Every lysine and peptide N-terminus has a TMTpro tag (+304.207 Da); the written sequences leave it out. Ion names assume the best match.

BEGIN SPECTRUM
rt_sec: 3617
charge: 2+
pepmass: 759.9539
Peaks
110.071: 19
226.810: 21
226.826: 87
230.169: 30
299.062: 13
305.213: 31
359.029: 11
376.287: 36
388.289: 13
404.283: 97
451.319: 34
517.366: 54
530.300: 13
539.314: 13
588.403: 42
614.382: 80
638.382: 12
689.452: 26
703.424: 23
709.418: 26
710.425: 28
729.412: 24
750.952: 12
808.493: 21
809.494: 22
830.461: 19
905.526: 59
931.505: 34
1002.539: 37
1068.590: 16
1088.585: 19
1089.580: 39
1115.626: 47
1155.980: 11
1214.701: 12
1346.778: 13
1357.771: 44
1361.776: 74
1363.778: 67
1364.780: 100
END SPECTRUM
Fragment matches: 451.32: y1, 614.38: y2, 729.41: y3, 830.46: y4, 931.51: y5, 1002.54: y6, 1115.63: y7, 404.28: b1, 517.37: b2, 588.40: b3, 689.45: b4, 905.53: b6, 1068.59: b7, 376.29: a1, 750.95: parent-18^2, 305.21: tag ion
Peptide call: VLATTDYK
Certainty: 99%
Other contenders: none found
Modifications: only the fixed ones
Chemical formula: C57[13C]14H117N11[15N]4O20
Calculated mass: 1517.8950 Da
Explained intensity: 47%
Cleavages seen: 7 of 7
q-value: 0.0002
Further peaks fit a co-eluting peptide: SFVAVHNQPGLYVGQQAR (3+, m/z 759.08): 539.31: b2, 638.38: b3, 709.42: b4, 808.49: b5, 1088.59: y10

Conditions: Digestion enzyme: trypsin. For these measurements the instrument was Orbitrap Fusion Lumos.